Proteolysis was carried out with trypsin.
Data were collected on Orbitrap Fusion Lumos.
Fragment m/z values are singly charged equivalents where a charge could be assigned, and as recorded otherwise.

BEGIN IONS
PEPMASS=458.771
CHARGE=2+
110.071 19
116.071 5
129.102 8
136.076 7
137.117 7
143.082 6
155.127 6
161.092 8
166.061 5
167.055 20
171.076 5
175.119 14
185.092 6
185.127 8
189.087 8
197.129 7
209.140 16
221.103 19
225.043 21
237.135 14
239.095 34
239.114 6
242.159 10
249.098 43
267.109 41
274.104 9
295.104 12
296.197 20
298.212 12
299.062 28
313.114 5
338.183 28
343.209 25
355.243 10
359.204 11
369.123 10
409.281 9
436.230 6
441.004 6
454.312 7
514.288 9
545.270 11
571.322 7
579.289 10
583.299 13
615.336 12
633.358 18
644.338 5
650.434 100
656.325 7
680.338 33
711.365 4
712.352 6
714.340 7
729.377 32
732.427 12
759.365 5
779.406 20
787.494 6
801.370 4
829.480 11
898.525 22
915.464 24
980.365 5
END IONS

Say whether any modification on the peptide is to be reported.
Yes, report a heavy SILAC label on K8.

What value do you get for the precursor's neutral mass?
M = (m/z − 1.00728) × 2 = 915.527 Da.

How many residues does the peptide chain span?
8 amino acid residues.

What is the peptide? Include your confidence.
1. EHPVVISK(+8) (confidence 0.99)

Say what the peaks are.
650.434 is y6, 249.098 is b2-H2O, 267.109 is b2, 296.197 is internal PVV, 110.071 is imm. H, 355.243 is y3, 242.159 is y2, 409.281 is internal PVVI, 454.312 is y4, 137.117 is y1-H2O, 787.494 is y7, 239.114 is a2, 155.127 is y1